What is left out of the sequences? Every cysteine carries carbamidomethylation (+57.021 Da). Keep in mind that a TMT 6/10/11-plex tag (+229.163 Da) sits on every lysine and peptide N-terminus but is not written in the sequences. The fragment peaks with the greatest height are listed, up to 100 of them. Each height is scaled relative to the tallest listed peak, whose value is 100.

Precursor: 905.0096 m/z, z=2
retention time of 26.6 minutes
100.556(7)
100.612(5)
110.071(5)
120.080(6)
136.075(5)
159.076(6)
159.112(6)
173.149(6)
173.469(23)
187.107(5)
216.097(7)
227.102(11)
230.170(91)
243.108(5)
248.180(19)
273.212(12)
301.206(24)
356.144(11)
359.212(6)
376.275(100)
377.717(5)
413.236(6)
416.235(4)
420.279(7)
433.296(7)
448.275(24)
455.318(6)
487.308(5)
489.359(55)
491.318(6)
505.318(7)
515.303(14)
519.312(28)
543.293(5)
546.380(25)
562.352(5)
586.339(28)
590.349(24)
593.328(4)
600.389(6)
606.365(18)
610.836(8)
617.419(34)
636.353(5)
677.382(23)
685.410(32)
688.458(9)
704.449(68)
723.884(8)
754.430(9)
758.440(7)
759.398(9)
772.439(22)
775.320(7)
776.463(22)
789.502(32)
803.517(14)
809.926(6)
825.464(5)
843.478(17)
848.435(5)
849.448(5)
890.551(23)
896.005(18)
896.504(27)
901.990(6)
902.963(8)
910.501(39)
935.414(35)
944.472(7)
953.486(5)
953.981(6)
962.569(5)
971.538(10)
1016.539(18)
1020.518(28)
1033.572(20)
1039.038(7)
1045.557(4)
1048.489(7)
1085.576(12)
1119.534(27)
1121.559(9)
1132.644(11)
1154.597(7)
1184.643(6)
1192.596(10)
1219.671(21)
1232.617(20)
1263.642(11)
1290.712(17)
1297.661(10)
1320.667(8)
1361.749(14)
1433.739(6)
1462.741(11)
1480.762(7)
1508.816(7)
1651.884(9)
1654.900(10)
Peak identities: 120.080: Imm-F, 159.076: internal AS, 159.112: internal SV-28, 187.107: internal SV, 230.170: tag ion, 273.212: a(1), 301.206: b(1), 376.275: y(1), 420.279: a(2), 448.275: b(2), 489.359: y(2), 491.318: a(3), 519.312: b(3), 546.380: y(3), 562.352: a(4), 590.349: b(4), 600.389: y(4)-17, 617.419: y(4), 677.382: b(5), 688.458: y(5), 758.440: b(6)-18, 789.502: y(6), 896.005: parent-18^2, 896.504: parent-17^2, 1016.539: y(8)-17, 1020.518: b(8), 1033.572: y(8), 1121.559: b(9), 1132.644: y(9), 1192.596: b(10), 1219.671: y(10), 1263.642: b(11), 1290.712: y(11), 1320.667: b(12), 1361.749: y(12), 1433.739: b(13), 1508.816: y(13)
Candidates:
#1 AFAASVEDTAAGLK: very high
Calculated mass: 1808.0086 Da
Precursor error: -2.2 ppm
Explained intensity: 50%
Bonds covered: 12 of 13
Order not shown by the fragments: E7-D8

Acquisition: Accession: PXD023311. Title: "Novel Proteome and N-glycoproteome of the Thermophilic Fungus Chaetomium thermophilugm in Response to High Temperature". The specimen is from Thermochaetoides thermophila. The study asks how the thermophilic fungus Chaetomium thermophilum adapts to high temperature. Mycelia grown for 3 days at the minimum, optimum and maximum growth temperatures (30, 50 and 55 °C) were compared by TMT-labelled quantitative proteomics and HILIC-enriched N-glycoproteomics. Proteins were subjected to digestion with trypsin. Instrument used: Q Exactive Plus. Fragmentation used: HCD.